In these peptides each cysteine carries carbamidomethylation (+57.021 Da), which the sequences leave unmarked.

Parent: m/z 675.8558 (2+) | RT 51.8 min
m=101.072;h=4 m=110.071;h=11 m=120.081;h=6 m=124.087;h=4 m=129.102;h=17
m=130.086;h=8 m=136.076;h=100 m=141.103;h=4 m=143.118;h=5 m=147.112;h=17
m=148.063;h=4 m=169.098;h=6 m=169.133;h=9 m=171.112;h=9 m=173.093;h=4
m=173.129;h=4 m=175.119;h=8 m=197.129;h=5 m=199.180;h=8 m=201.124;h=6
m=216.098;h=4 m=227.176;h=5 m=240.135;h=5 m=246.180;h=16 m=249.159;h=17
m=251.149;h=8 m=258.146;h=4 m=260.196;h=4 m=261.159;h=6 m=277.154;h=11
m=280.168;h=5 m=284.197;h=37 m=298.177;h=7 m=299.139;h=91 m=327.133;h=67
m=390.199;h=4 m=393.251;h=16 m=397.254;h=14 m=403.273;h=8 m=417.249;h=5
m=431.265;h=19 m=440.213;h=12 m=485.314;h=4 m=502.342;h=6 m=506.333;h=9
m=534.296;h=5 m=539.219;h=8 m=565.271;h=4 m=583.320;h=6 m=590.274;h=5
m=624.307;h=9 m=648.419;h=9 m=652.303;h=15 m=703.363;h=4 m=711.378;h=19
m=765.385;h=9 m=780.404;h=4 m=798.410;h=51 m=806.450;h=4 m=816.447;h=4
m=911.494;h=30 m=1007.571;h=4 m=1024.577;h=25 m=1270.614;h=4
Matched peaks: 136.08 [imm. Y] | 299.14 [a(2)] | 327.13 [b(2)] | 798.41 [y(8)] | 911.49 [y(9)] | 1024.58 [y(10)] | 711.38 [y(7)] | 129.10 [y(1)-H2O] | 249.16 [int YL-CO] | 147.11 [y(1)] | 397.25 [y(3)] | 440.21 [b(3)] | 110.07 [imm. H] | 277.15 [int YL] | 130.09 [y(1)-NH3] | 199.18 [int LL-CO] | 251.15 [int HL] | 583.32 [y(5)] | 201.12 [int LS] | 227.18 [int LL] | 240.14 [int LSG-H2O] | 216.10 [int SGA] | 258.15 [int LSG] | 260.20 [y(2)] | 173.13 [int LS-CO] | 780.40 [y(8)-H2O]
Best match: YYLLSGAGEHLK [firm]
Modified residues: none
Elemental formula: C63H95N15O18
Intensity explained: 65%
Cleavages seen: 8 of 11
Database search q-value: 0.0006
Protein match: Myosin-9 (MYH9, P35579)
Residues: 278-289
Taxon: Homo sapiens
Measured neutral mass: 1349.697 Da
Termini: one end was not made by the enzyme

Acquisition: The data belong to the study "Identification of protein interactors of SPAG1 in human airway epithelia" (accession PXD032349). Sample source (organism): Homo sapiens. The peptides result from digestion with trypsin. These are HCD spectra acquired on Q Exactive HF.